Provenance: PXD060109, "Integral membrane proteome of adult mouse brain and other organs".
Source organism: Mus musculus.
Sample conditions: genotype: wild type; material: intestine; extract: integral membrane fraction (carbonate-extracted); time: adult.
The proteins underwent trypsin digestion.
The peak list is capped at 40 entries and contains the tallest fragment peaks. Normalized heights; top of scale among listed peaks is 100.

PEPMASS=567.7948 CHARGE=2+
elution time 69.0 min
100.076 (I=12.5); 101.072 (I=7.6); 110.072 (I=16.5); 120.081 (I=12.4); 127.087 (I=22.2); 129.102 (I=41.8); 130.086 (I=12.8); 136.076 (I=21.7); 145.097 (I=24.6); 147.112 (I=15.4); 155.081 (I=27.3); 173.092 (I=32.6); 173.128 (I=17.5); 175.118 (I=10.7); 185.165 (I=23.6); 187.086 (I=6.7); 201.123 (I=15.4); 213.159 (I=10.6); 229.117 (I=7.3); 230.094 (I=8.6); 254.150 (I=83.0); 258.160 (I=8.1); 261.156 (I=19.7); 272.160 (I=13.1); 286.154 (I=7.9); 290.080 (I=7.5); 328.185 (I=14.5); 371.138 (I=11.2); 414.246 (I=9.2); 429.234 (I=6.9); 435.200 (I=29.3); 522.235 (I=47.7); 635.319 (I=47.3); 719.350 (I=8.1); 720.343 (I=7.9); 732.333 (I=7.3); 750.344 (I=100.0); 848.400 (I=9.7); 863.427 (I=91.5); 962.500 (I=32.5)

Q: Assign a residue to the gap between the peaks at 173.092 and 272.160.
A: Taking the difference yields 99.068, in agreement with valine (V), residue mass 99.068.

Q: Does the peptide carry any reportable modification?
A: Yes, the peptide bears propionamide on C8.

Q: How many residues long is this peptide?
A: 10 residues long.

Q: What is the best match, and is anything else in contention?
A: ATVLDLSC(pam)NK
Confidence: good, 90%

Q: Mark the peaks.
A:
147.112: y1
261.156: y2
435.200: y3
522.235: y4
635.319: y5
750.344: y6
863.427: y7
962.500: y8
173.092: b2
272.160: b3
129.102: y1-H2O
130.086: y1-NH3
732.333: y6-H2O
155.081: b2-H2O
254.150: b3-H2O
145.097: a2
173.128: int(TV-CO)
185.165: int(VL-CO)
201.123: int(TV)
213.159: int(VL)
229.117: int(LD)
328.185: int(VLD)
429.234: int(TVLD)

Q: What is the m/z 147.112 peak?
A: The m/z 147.112 peak is y1, meaning the last residue (K), charge 1+.

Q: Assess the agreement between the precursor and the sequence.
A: Theory gives m/z 567.7948; the error is then 0.0 ppm.